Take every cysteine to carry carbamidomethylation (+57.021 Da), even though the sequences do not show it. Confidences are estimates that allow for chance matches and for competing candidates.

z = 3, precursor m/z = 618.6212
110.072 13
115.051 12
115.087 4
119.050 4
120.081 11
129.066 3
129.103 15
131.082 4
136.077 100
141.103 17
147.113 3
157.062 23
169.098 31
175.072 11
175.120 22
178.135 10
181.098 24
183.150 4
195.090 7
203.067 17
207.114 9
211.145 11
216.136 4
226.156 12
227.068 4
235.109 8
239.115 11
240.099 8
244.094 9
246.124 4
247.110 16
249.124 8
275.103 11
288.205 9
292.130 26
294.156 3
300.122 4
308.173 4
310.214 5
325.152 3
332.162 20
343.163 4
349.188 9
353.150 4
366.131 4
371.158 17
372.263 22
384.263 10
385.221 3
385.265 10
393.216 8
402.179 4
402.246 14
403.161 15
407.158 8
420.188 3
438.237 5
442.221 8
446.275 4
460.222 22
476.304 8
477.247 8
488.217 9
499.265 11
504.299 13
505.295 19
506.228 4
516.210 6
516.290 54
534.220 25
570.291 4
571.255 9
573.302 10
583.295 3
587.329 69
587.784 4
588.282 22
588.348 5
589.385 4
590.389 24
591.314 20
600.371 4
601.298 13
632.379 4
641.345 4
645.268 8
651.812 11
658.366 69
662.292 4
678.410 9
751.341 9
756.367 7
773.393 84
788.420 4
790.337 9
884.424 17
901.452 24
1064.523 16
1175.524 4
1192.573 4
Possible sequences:
1) SDPAYQQYQDAANNLR 99%
Modified residues: none | Elemental formula: C78H116N24O29 | Monoisotopic mass: 1852.8340 Da | Error: +4.2 ppm | Intensity explained: 61% | Cleavages seen: 14 of 15 | From protein: Protein disulfide-isomerase A4 (PDIA4, P13667) | Position in protein: 316-331 | Species: Homo sapiens | Observed mass: 1852.842 Da
Peak identities: imm(Y) (136.077), y7 (773.393), y5 (587.329), y6 (658.366), y4 (516.290), PA internal (169.098), YQ internal (292.130), b5 (534.220), y8 (901.452), y10-NH3^2+ (588.282), PAYQ internal (460.222), y1 (175.120), PAY internal (332.162), y8-NH3 (884.424), b4 (371.158), PA-CO internal (141.103), b2 (203.067), y9 (1064.523), y3 (402.246), y4-NH3 (499.265), a2 (175.072), y11-H2O^2+ (651.812), b7 (790.337), PAYQQY internal (751.341), y2 (288.205), AY-CO internal (207.114), QD internal (244.094), y8-H2O^2+ (442.221), YQD internal (407.158), AY internal (235.109), y7-NH3 (756.367), b5-H2O (516.210), y10-H2O^2+ (587.784), a5 (506.228), b4-H2O (353.150), y10 (1192.573), a4 (343.163), y6-NH3 (641.345), b3 (300.122), YQQ internal (420.188), y3-NH3 (385.221)

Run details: The sample comes from Homo sapiens. Precursor fragmentation: HCD.